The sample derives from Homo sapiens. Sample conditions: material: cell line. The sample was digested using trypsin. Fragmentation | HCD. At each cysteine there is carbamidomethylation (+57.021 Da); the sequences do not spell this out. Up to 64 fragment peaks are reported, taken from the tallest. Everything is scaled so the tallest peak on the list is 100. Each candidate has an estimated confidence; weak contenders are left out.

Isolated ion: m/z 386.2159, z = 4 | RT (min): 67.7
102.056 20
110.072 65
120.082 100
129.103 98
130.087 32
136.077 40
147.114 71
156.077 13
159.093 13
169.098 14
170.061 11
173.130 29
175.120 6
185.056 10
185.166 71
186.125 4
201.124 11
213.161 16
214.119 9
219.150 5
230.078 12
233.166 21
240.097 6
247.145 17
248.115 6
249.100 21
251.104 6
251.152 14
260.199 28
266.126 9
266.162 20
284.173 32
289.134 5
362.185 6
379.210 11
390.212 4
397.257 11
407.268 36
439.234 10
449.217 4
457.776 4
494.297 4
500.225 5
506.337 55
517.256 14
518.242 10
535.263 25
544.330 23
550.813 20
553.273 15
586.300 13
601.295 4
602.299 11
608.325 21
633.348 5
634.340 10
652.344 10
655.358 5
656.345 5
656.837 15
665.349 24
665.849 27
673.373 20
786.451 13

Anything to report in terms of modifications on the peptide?
Yes. What should be reported: deamidation on N4.

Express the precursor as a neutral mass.
Using (m/z − 1.00728) × 4, the mass is 1540.834 Da.

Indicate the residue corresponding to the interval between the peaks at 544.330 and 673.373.
The two peaks differ by 129.043; this matches glutamate (E), residue mass 129.043.

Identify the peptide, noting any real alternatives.
LVNN[Deamidated]GEKLEFLHK
Assignment confidence: 0.98
Could also be: none found

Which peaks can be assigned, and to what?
{"imm(E)": 102.056, "imm(H)": 110.072, "imm(F)": 120.082, "y1-H2O": 129.103, "y1-NH3": 130.087, "y1": 147.114, "a2": 185.166, "VN-CO internal": 186.125, "b2": 213.161, "VN internal": 214.119, "NN[Deamidated] internal": 230.078, "LH internal": 251.152, "y2-H2O": 266.162, "y2": 284.173, "y3": 397.257, "y7++": 457.776, "y4": 544.330, "y9++": 550.813, "y10++": 608.325, "y5-H2O": 655.358, "y5-NH3": 656.345, "y11-NH3++": 656.837, "y11++": 665.349, "y11++ iso1": 665.849, "y5": 673.373, "y6": 786.451}

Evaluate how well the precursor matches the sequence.
Expected m/z 386.2135; deviation +6.2 ppm.

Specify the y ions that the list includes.
y1, y2, y3, y4, y5, y6, y7, y9, y10 and y11.

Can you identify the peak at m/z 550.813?
m/z 550.813 corresponds to y9++, i.e. the last 9 residues (GEKLEFLHK), charge 2+.